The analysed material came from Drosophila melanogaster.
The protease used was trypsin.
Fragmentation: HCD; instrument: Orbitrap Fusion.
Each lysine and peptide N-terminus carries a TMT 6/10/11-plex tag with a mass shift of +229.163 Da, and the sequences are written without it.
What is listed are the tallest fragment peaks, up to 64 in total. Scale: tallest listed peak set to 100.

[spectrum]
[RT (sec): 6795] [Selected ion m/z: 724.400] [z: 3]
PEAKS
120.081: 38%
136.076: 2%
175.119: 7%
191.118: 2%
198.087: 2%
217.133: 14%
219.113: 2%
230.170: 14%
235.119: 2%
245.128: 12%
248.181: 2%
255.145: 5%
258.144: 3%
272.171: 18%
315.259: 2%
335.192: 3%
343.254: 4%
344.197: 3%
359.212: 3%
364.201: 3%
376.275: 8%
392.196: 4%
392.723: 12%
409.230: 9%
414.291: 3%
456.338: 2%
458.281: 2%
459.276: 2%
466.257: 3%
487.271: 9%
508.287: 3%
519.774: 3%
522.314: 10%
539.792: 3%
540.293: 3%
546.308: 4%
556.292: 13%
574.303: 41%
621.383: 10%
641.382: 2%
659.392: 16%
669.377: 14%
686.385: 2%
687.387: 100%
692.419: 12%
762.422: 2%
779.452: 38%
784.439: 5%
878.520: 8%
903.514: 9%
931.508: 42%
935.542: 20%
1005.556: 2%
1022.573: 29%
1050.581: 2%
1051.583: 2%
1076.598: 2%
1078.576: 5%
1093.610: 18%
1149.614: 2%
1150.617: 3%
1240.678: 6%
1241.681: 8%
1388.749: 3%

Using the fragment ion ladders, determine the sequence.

A neutral mass of 2170.178 Da follows from the precursor at m/z 724.400 with charge 3+.

y ladder from the C-terminus, baseline water + proton = 19.018:
y1 175.119: +156.101 = R
y2 272.171: +97.052 = P
y3 409.230: +137.059 = H
y4 522.314: +113.084 = L/I
y5 621.383: +99.069 = V
y6 692.419: +71.036 = A
y7 779.452: +87.033 = S
y8 878.520: +99.068 = V
y9 935.542: +57.022 = G
y10 1022.573: +87.031 = S
y11 1093.610: +71.037 = A
y12 1240.678: +147.068 = F
Remainder from the last y ion to MH+: 930.51 = a gap, left open

Here is the b series, read from the N-terminus and starting from a proton (1.007):
b1 359.212: +358.205 = E with the terminal +229.16
b(n) 487.271: +128.059 = a gap that may be Q, or A + G (this step gives no order)
b(n) 574.303: +87.032 = S
b(n) 687.387: +113.084 = L/I
b(n) 784.439: +97.052 = P
b(n) 931.508: +147.069 = F
b(n) 1078.576: +147.068 = F
b(n) 1149.614: +71.038 = A

Combined: E<128.059>SLPFFASGVSAVLHPR. These steps give only the mass of each gap. Each L may be isoleucine.

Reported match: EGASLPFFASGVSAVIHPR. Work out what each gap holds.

- GA: calculated 128.059, observed 128.059
Total: 2170.174 Da calculated, 2170.178 Da from the precursor.

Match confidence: 99%
Assigned peaks: 175.119: y1, 272.171: y2, 409.230: y3, 522.314: y4, 621.383: y5, 692.419: y6, 779.452: y7, 878.520: y8, 935.542: y9, 1022.573: y10, 1093.610: y11, 1240.678: y12, 359.212: b1, 487.271: b3, 574.303: b4, 687.387: b5, 784.439: b6, 931.508: b7, 1078.576: b8, 1149.614: b9, 255.145: y2-NH3, 762.422: y7-NH3, 556.292: b4-H2O, 669.377: b5-H2O, 459.276: a3, 546.308: a4, 659.392: a5, 903.514: a7, 1050.581: a8, 191.118: int FA-CO, 217.133: int PF-CO, 219.113: int FA, 235.119: int HP, 245.128: int PF, 258.144: int VSA, 392.196: int PFF, 120.081: imm(F), 230.170: cleaved tag, 1051.583: a8 iso1, 1150.617: b9 iso1, 1241.681: y12 iso1